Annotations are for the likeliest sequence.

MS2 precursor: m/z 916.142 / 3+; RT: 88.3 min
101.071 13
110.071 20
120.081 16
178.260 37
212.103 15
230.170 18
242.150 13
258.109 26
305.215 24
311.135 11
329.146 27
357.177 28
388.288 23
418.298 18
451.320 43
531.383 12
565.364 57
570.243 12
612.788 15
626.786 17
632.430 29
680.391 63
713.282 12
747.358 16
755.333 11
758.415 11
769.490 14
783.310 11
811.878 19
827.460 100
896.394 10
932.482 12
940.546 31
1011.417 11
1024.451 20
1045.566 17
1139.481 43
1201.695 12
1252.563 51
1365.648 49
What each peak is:
  827.460 y4
  680.391 y3
  565.364 y2
  1252.563 b10
  1365.648 b11
  1139.481 b9
  451.320 y1
  940.546 y5
  357.177 b3
  329.146 int. QEA
  258.109 int. QE
  305.215 cleaved tag
  110.071 immonium H
  811.878 b13++
  626.786 b10++
  747.358 b12++
  120.081 immonium F
  101.071 immonium Q
  242.150 int. QL
  570.243 b9++
  311.135 int. QEA-H2O
  1011.417 b8
Shortlist:
1) IDQLEC[+57.0215]DHQLIQEALIFDNK[+304.2071] [98%]
Share of listed intensity explained: 70%; Bonds covered: 12 of 19; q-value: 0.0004; Protein match: Alpha-actinin-1 (Actn1, Q7TPR4); Neutral mass: 2745.404 Da; Residues the ladder does not order: I1-Q3, L4-H8, A14-L15

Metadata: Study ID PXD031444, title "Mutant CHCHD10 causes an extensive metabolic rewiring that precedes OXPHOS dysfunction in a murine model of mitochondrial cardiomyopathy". Organism(s): Mus musculus. Experimental condition: material: heart. Digest: trypsin. These are HCD spectra acquired on Orbitrap Fusion Lumos.